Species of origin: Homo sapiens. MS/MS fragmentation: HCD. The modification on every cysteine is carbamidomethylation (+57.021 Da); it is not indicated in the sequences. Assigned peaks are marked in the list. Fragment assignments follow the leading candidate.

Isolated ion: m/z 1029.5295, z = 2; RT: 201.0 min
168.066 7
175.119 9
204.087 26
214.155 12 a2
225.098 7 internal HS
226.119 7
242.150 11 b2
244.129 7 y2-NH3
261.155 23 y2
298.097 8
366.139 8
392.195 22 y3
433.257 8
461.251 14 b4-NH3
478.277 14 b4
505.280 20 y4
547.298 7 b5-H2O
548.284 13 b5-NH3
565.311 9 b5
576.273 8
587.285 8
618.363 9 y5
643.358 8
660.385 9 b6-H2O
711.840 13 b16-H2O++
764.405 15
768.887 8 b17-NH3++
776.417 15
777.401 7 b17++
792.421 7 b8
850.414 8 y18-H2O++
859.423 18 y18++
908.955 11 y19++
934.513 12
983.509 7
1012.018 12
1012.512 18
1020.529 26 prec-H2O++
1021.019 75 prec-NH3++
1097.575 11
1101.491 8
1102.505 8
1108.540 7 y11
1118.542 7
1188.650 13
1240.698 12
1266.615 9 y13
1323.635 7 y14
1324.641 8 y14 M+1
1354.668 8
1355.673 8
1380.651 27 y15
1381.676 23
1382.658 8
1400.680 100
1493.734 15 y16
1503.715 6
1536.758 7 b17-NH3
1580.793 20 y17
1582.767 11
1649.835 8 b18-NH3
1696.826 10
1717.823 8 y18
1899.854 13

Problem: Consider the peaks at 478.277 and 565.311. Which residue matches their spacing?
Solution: gap=87.034; residue=serine (S); residue mass=87.032

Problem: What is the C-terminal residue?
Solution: K, lysine.

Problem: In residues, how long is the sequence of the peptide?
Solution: 21 amino acid residues.

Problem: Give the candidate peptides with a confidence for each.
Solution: QIVHSLGGGTGSGMGTLLMNK - secure, 99%